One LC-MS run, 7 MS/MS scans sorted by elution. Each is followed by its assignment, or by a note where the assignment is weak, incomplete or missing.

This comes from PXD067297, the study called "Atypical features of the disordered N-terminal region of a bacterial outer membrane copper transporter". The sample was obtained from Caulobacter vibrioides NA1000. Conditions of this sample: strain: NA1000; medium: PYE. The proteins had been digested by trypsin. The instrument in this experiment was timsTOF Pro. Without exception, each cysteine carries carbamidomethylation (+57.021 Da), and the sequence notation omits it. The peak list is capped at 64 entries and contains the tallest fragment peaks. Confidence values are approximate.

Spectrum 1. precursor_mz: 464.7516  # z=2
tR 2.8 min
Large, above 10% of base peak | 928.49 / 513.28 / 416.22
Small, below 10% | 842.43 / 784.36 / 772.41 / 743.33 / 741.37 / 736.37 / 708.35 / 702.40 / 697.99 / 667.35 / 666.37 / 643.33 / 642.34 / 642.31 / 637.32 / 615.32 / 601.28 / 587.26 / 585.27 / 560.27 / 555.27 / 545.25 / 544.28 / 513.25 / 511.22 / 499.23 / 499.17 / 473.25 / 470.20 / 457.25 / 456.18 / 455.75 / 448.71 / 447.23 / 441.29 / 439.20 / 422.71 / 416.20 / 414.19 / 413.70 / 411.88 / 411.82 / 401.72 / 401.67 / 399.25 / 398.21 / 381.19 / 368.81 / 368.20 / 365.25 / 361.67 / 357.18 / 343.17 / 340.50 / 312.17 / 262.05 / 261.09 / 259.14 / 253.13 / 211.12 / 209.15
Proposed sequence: AVARDPGSR [70%]
Annotation: 928.49 (precursor), 416.22 (y(4)), 513.28 (b(5)), 513.25 (y(5)-18), 741.37 (y(7)-17), 455.75 (precursor-18(2+)), 736.37 (b(8)-18), 398.21 (y(4)-18), 343.17 (internal ARD), 667.35 (b(7))

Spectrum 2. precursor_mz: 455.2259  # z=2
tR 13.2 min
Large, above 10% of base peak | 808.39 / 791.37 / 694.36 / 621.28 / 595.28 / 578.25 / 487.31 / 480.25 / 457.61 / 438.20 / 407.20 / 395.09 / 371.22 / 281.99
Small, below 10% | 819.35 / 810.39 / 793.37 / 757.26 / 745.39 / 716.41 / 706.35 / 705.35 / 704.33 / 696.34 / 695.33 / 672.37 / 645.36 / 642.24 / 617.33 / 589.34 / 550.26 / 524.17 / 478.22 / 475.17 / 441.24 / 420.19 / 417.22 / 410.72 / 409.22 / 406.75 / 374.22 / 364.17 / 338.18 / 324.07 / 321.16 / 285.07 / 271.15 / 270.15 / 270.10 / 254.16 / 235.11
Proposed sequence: TNVDAAYR [99%]
Mass error: +2.3 ppm; Source protein: Beta-lactamase family protein (CCNA_03294, A0A0H3CB89); Residues: 146-153
Annotation: 595.28 (y(5)), 480.25 (y(4)), 694.36 (y(6)), 808.39 (y(7)), 578.25 (y(5)-17), 791.37 (y(7)-17), 409.22 (y(3)), 321.16 (y(2)-17), 338.18 (y(2))

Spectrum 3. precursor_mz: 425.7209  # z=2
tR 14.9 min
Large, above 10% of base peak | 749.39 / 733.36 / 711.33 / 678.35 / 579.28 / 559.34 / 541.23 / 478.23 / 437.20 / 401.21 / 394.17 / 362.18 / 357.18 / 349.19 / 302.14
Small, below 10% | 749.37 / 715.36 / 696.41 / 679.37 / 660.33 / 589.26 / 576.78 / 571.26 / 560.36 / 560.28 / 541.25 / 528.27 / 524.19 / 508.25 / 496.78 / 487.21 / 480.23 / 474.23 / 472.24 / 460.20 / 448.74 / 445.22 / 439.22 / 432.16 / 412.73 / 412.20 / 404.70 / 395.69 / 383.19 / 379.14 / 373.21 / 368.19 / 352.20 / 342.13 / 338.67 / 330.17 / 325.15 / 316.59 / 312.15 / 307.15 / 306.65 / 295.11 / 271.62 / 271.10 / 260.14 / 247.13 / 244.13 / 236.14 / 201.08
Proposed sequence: TAVTEAMK [99%]
Mass error: +0.8 ppm; Source protein: DNA topoisomerase 1 (topA, A0A0H3CA12); Residues: 118-125
Annotation: 579.28 (y(5)), 678.35 (y(6)), 749.39 (y(7)), 478.23 (y(4)), 302.14 (internal TEA), 349.19 (y(3)), 312.15 (internal VTE-18), 660.33 (y(6)-18), 330.17 (internal VTE), 373.21 (b(4))

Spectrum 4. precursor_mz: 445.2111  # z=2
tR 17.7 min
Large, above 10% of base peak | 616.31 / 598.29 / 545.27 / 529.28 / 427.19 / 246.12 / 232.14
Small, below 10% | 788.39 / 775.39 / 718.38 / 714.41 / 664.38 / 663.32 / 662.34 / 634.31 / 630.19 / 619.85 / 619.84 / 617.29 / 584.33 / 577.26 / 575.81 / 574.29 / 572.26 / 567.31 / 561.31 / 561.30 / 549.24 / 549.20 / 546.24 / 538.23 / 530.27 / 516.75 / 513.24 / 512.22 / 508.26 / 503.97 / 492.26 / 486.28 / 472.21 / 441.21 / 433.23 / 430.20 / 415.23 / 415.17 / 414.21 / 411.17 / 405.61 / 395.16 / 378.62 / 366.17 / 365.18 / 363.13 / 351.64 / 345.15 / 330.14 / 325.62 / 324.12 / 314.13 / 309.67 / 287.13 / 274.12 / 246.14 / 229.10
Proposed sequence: SWATPDGR [80%]
Annotation: 616.31 (y(6)), 545.27 (y(5)), 246.12 (a(2)), 598.29 (y(6)-18), 232.14 (y(2)), 427.19 (y(4)-17), 274.12 (b(2)), 330.14 (y(3)-17), 345.15 (b(3)), 314.13 (internal TPD)

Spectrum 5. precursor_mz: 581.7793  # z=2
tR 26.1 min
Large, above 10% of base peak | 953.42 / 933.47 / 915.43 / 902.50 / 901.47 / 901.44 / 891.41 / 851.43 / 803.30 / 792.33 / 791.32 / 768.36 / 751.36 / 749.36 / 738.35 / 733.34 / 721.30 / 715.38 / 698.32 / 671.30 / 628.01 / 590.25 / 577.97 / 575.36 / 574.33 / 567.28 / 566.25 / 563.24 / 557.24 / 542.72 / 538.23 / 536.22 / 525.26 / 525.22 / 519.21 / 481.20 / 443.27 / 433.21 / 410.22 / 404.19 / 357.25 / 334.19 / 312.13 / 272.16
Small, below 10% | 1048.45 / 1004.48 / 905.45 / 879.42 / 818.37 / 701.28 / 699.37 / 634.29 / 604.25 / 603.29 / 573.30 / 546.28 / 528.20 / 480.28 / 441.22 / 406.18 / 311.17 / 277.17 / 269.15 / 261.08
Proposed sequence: SALVAMADGDGR [99%]
Mass error: -0.7 ppm; Source protein: Replication-associated recombination protein A (CCNA_01342, A0A0H3C719); Residues: 195-206
Annotation: 792.33 (y(8)), 721.30 (y(7)), 590.25 (y(6)), 519.21 (y(5)), 272.16 (b(3)), 891.41 (y(9)), 404.19 (y(4)), 1004.48 (y(10)), 573.30 (b(6))

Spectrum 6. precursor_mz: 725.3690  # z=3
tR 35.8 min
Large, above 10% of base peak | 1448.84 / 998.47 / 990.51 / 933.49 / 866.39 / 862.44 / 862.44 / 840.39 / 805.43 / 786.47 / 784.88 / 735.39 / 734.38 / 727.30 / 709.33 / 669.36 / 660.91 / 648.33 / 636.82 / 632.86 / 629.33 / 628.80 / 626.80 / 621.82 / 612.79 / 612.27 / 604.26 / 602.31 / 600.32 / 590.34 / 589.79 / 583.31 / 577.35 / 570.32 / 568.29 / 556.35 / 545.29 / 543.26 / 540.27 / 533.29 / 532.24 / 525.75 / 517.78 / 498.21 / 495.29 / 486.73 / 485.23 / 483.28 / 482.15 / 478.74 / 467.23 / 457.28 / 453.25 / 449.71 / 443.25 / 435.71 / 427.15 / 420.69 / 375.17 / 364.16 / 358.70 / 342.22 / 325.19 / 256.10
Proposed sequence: NDQGTGTAIGAVVGAGAGSLIGCK [90%]
Mass error: +2.5 ppm; Source protein: SH3 domain protein (CCNA_03169, A0A0H3CAX6); Residues: 74-97
Annotation: 862.44 (y(9)), 805.43 (y(8)), 990.51 (y(11)), 590.34 (y(5)), 358.70 (y(7)-18(2+)), 933.49 (y(10)), 840.39 (b(9)-18), 727.30 (b(8)-18), 734.38 (y(7)), 545.29 (y(12)(2+)), 364.16 (y(3))

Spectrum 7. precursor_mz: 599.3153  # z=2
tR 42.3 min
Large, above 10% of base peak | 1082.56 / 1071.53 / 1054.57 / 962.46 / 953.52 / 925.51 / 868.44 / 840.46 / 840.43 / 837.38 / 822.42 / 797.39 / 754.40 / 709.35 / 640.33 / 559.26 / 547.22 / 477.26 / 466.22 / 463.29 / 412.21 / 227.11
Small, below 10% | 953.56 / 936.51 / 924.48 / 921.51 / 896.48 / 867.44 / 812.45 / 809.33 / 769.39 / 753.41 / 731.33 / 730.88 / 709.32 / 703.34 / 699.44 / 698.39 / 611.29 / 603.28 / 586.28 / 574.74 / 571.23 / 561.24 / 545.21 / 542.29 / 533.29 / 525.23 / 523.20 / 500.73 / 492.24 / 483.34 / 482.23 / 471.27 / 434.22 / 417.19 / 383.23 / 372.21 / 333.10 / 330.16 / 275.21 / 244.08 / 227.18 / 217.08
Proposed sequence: ARWPEISIEP [98%]
Mass error: -2.4 ppm; Source protein: Nucleotidyltransferase family protein (CCNA_03330, A0A0H3CBB4); Residues: 185-194
Annotation: 1082.56 (b(9)), 840.43 (b(7)), 953.52 (b(8)), 822.42 (b(7)-18), 1054.57 (a(9)), 227.11 (y(2)-18), 477.26 (b(8)(2+)), 412.21 (b(7)-17(2+)), 640.33 (b(5)), 753.41 (b(6))